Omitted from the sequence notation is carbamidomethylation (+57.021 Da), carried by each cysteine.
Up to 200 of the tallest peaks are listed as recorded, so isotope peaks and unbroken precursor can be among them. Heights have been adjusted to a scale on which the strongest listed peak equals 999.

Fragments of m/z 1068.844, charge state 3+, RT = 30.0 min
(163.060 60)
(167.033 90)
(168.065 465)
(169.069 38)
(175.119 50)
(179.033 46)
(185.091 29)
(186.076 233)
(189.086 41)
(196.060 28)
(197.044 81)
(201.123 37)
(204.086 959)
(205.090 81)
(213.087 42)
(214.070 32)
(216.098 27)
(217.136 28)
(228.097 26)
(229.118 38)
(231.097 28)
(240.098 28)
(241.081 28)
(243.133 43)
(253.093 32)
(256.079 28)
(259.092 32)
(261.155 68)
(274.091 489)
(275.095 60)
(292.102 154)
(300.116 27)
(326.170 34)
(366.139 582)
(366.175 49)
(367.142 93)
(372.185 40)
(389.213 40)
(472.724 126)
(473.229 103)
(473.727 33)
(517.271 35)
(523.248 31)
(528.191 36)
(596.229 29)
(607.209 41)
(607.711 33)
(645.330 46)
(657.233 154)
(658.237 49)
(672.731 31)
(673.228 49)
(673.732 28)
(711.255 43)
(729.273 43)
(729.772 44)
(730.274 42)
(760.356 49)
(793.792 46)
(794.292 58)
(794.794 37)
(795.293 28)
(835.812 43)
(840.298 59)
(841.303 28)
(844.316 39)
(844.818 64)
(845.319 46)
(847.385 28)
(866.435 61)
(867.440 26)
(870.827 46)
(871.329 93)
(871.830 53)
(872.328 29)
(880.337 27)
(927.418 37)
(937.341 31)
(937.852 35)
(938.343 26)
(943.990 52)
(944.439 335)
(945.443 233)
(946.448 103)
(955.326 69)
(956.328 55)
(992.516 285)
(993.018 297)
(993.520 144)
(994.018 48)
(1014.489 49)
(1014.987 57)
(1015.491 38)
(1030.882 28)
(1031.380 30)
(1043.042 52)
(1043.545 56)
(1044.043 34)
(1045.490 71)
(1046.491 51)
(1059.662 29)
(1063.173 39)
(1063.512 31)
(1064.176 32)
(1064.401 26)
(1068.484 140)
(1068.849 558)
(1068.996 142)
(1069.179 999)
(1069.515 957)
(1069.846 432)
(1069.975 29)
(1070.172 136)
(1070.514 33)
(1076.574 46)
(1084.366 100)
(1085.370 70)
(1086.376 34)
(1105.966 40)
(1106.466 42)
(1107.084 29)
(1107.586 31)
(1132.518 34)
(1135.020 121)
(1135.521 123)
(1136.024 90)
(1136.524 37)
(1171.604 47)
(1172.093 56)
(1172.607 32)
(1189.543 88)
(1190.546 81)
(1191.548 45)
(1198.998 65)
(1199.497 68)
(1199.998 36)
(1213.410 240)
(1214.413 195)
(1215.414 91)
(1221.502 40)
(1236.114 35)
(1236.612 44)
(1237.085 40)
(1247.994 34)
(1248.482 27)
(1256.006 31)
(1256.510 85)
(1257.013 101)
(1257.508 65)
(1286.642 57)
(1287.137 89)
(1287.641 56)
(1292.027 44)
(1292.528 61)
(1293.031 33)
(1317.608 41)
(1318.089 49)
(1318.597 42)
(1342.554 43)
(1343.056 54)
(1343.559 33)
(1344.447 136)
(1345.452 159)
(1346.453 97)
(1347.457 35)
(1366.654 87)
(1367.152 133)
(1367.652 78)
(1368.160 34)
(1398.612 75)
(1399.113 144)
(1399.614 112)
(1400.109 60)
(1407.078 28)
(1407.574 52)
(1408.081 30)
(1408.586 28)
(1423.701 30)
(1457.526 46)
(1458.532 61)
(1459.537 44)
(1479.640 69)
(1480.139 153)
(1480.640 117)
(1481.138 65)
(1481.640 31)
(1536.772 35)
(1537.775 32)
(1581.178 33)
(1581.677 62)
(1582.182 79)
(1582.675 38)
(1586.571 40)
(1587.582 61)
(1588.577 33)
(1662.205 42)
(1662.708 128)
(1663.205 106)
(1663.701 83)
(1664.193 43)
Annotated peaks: 175.119: y1+ +R, 866.435: y7+, 1076.574: y9+ +PI, 1536.772: y13+, 943.990: y16++ +PPR, 992.516: y17++ +P, 1043.042: y18++ +T, 1107.084: y19++ +Q, 1171.604: y20++ +E, 1236.114: y21++ +E, 1286.642: y22++ +T, 1366.654: y23++ +C, 189.086: b2+ +ST, 1221.502: b11+, 523.248: y4-NH3+, 228.097: b3-H2O+, 1063.173: parent-NH3+++, 1068.849: parent+++, 867.440: y7+ M+1, 993.018: y17++ M+1, 993.520: y17++ M+2, 994.018: y17++ M+3, 1043.545: y18++ M+1, 1044.043: y18++ M+2, 1063.512: parent-NH3+++ M+1, 1069.179: parent+++ M+1, 1069.515: parent+++ M+2, 1069.846: parent+++ M+3, 1107.586: y19++ M+1, 1236.612: y21++ M+1, 1287.137: y22++ M+1, 1287.641: y22++ M+2, 1367.152: y23++ M+1, 1367.652: y23++ M+2, 1368.160: y23++ M+3, 1537.775: y13+ M+1
Possible peptides:
- STGNLCTEEQTPPPRPEAYPIPTQTYTR | fairly high
PTMs: only the fixed ones
Calculated monoisotopic mass: 3203.5193 Da
Intensity explained: 29%
Backbone bonds with an ion: 13 of 27
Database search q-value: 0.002
Neutral mass: 3203.510 Da
Stretches of unproven order: S1-T2, G3-L5, P13-R15, P16-Y19, P20-I21, P22-T27

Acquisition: Digest: trypsin. Precursor fragmentation: HCD.